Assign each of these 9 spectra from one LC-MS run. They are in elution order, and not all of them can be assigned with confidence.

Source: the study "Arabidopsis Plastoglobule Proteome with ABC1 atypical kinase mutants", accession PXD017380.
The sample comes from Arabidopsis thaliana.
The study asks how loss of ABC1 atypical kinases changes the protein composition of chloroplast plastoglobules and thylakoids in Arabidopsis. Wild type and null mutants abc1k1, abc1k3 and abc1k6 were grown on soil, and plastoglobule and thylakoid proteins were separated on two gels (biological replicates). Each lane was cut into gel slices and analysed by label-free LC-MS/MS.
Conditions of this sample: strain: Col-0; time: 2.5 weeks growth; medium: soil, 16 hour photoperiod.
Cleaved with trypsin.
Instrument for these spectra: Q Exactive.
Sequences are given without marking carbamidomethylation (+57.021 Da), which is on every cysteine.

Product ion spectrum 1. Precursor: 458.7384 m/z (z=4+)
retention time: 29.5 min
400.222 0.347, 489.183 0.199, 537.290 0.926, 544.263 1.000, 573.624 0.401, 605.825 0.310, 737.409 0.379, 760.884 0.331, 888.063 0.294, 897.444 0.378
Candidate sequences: {"LAQDGHTVICSIHQPR": "strong, 90%"}
Molecular formula: C77H126N26O24S
Fragment assignments: 400.222 y3+; 537.290 y4+; 573.624 y15+++; 605.825 y10++; 737.409 y6+; 897.444 y7+

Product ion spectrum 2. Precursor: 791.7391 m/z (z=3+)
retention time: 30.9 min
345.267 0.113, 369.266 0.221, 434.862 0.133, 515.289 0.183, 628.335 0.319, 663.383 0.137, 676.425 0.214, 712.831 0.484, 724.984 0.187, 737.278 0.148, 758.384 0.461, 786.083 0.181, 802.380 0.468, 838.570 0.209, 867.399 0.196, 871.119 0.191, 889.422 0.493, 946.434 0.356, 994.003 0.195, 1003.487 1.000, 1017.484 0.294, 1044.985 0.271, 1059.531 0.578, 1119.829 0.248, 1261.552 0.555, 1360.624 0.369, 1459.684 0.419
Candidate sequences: {"AALLLGTHHVVEDQSSSGNQGPR": "strong, 90%"}
Molecular formula: C99H161N33O35
Fragment assignments: 628.335 y6+; 786.083 parent-NH3+++; 802.380 y8+; 867.399 y16++; 889.422 y9+; 946.434 y18++; 1017.484 y10+; 1059.531 y20++; 1261.552 y12+; 1360.624 y13+; 1459.684 y14+

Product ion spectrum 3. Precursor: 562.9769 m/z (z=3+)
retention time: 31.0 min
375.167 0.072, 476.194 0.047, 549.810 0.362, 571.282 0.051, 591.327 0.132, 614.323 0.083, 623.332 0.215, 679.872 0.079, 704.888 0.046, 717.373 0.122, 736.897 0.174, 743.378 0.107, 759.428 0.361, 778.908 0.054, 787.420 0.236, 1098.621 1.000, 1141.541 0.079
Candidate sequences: {"LTNIM(ox)PGGKPISVTDK": "strong, 90%"}
Molecular formula: C73H127N19O24S
Fragment assignments: 549.810 y11++; 614.323 y12-H2O++; 623.332 y12++; 679.872 y13++; 704.888 b14-NH3++; 736.897 y14++; 743.378 b7+; 759.428 y7+; 778.908 y15-NH3++; 787.420 y15++; 1098.621 y11+

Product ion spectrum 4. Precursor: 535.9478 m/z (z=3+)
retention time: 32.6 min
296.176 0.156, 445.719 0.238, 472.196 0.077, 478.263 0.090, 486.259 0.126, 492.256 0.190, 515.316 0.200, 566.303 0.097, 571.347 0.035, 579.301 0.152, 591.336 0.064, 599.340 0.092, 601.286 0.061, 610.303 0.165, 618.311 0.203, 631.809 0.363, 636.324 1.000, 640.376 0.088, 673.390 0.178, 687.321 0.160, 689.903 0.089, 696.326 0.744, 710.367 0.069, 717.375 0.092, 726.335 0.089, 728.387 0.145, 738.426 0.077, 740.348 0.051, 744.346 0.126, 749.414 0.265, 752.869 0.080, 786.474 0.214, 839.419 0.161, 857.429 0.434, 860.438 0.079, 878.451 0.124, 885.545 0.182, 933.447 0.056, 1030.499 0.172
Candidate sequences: {"LKDEIEEIGTETTK": "strong, 90%"}
Molecular formula: C68H116N16O28
Fragment assignments: 486.259 b4+; 571.347 a5+; 579.301 y5+; 599.340 b5+; 618.311 y6-H2O+; 636.324 y6+; 728.387 b6+; 749.414 y7+; 839.419 b7-H2O+; 857.429 b7+; 860.438 y8-H2O+; 878.451 y8+

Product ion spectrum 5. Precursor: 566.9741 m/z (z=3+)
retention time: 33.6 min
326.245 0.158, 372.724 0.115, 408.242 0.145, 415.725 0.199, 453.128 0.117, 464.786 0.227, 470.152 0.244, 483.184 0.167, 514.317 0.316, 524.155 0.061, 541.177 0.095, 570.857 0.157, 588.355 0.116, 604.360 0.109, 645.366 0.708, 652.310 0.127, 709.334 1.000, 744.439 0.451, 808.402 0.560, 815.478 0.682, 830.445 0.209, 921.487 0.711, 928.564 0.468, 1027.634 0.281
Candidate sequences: {"EENDAIVLAVGSTKPR": "strong, 90%"}
Molecular formula: C72H123N21O26
Fragment assignments: 326.245 internal IVL; 372.724 y7++; 408.242 y8++; 464.786 y9++; 470.152 b4-H2O+; 514.317 y10++; 570.857 y11++; 588.355 y5+; 645.366 y6+; 744.439 y7+; 815.478 y8+; 928.564 y9+; 1027.634 y10+

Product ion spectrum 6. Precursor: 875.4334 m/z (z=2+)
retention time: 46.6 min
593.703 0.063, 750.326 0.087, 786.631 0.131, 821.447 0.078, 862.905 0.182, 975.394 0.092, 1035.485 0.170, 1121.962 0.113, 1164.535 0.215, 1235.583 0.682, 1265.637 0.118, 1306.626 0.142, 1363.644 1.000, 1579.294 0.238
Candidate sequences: {"SLSVGAAETALEEWMR": "strong, 90%"}
Molecular formula: C75H120N20O26S
Fragment assignments: 750.326 y5+; 1035.485 y8+; 1164.535 y9+; 1235.583 y10+; 1306.626 y11+; 1363.644 y12+

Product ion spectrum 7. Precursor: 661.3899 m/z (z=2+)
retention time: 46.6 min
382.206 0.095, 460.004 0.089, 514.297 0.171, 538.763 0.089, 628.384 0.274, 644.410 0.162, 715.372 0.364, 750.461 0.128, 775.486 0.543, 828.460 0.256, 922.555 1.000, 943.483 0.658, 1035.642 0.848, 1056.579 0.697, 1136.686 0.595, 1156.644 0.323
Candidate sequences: {"NATLFFNILLR": "strong, 90%"}
Molecular formula: C63H100N16O15
Fragment assignments: 382.206 b4-H2O+; 775.486 y6+; 922.555 y7+; 1035.642 y8+; 1136.686 y9+

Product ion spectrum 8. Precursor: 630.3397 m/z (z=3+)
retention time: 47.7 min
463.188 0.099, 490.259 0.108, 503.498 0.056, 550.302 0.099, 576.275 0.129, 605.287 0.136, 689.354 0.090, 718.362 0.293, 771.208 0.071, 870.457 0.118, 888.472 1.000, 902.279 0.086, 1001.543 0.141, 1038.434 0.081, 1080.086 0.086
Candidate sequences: {"VDTM(ox)IIQAIGLLDDLDK": "strong, 90%"}
Molecular formula: C82H141N19O29S
Fragment assignments: 463.188 b4+; 490.259 y4+; 576.275 b5+; 605.287 y5+; 689.354 b6+; 718.362 y6+; 870.457 y8-H2O+; 888.472 y8+; 1001.543 b9+

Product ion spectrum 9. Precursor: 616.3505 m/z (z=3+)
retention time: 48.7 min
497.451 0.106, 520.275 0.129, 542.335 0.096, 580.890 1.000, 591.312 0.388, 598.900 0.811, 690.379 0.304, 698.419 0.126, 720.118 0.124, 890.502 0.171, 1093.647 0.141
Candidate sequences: {"FGVLVAQLESIVASASQK": "weak, 60%"}
Fragment assignments: 520.275 y5+; 591.312 y6+; 690.379 y7+; 890.502 y9+